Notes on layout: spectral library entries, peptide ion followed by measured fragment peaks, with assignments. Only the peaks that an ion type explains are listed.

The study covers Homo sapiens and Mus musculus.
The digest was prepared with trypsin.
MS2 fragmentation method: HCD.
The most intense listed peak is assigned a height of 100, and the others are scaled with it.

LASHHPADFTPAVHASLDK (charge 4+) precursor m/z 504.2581
(110.071) 90 = imm H
(120.081) 43 = imm F
(129.102) 33 = y1-H2O
(130.086) 31 = y1-NH3
(141.102) 26 = int(PA-CO)
(147.113) 39 = y1
(157.133) 63 = a2
(169.097) 33 = int(PA)
(185.129) 32 = b2
(225.098) 28 = int(SH)
(262.139) 14 = y2
(275.125) 9 = int(HH)
(284.124) 17 = int(PAD)
(296.135) 18 = int(ASH)
(335.680) 38 = y6++
(344.147) 17 = int(SHH-H2O)
(362.157) 26 = int(SHH)
(409.223) 9 = b4
(415.200) 12 = b8++
(433.194) 22 = int(ASHH)
(462.256) 17 = y4
(469.259) 60 = y9++
(490.257) 10 = y14+++
(518.283) 13 = a5
(519.781) 12 = y10++
(530.253) 18 = b10-H2O++
(532.243) 11 = int(PADFT)
(533.295) 37 = y5
(539.259) 14 = b10++
(546.277) 16 = b5
(623.309) 11 = b12++
(634.318) 13 = y18+++
(670.352) 46 = y6
(734.875) 18 = y14++
(769.423) 19 = y7
(840.458) 19 = y8
(937.509) 100 = y9
(1038.555) 10 = y10
P(correct): 0.99

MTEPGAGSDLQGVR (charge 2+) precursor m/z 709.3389
(175.118) 15 = y1
(215.085) 35 = b2-H2O
(226.118) 10 = int(PGA)
(233.094) 12 = b2
(344.129) 17 = b3-H2O
(528.775) 93 = y11++
(572.351) 10 = y5
(774.408) 13 = y7
(831.435) 48 = y8
(902.462) 16 = y9
(959.488) 42 = y10
(1056.542) 100 = y11
(1185.581) 11 = y12
P(correct): 0.99

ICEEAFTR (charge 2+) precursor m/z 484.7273
(120.080) 7 = imm F
(158.092) 1 = y1-NH3
(175.119) 11 = y1
(189.105) 26 = a2
(205.065) 1 = int(CE-CO)
(217.100) 20 = b2
(233.059) 4 = int(CE)
(259.141) 2 = y2-NH3
(276.167) 7 = y2
(346.143) 3 = b3
(362.103) 2 = int(CEE)
(406.207) 3 = y3-NH3
(423.235) 10 = y3
(433.138) 3 = int(CEEA)
(494.271) 22 = y4
(605.300) 3 = y5-H2O
(606.290) 1 = y5-NH3
(623.313) 23 = y5
(734.348) 6 = y6-H2O
(752.356) 54 = y6
(837.356) 6 = y7-H2O
(855.365) 100 = y7
P(correct): 0.99

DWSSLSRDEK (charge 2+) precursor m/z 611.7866
(129.102) 7 = y1-H2O
(130.086) 4 = y1-NH3
(147.113) 8 = y1
(159.091) 5 = imm W
(258.145) 12 = y2-H2O
(274.118) 65 = a2
(276.155) 13 = y2
(284.103) 10 = b2-H2O
(302.113) 26 = b2
(371.134) 3 = b3-H2O
(389.144) 3 = b3
(417.718) 3 = y7++
(458.165) 4 = b4-H2O
(461.234) 10 = y8++
(545.271) 2 = y9-H2O++
(545.758) 4 = y9-NH3++
(547.278) 3 = y4
(554.275) 12 = y9++
(602.783) 5 = p-H2O++
(617.284) 1 = y5-NH3
(634.313) 18 = y5
(729.381) 2 = y6-H2O
(747.398) 12 = y6
(816.418) 4 = y7-H2O
(817.405) 2 = y7-NH3
(832.390) 5 = b7
(834.430) 37 = y7
(903.454) 7 = y8-H2O
(904.441) 6 = y8-NH3
(921.463) 100 = y8
(929.403) 2 = b8-H2O
(947.421) 25 = b8
(1076.465) 7 = b9
P(correct): 0.99

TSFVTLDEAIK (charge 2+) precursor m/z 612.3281
(120.081) 90 = imm F
(129.102) 100 = y1-H2O
(130.087) 16 = y1-NH3
(147.113) 21 = y1
(161.092) 17 = a2
(189.087) 15 = b2
(260.197) 7 = y2
(314.172) 9 = int(EAI)
(318.145) 23 = b3-H2O
(336.156) 7 = b3
(575.303) 7 = y5
(688.382) 12 = y6
(789.436) 58 = y7
(888.507) 27 = y8
(1035.574) 18 = y9
P(correct): 0.99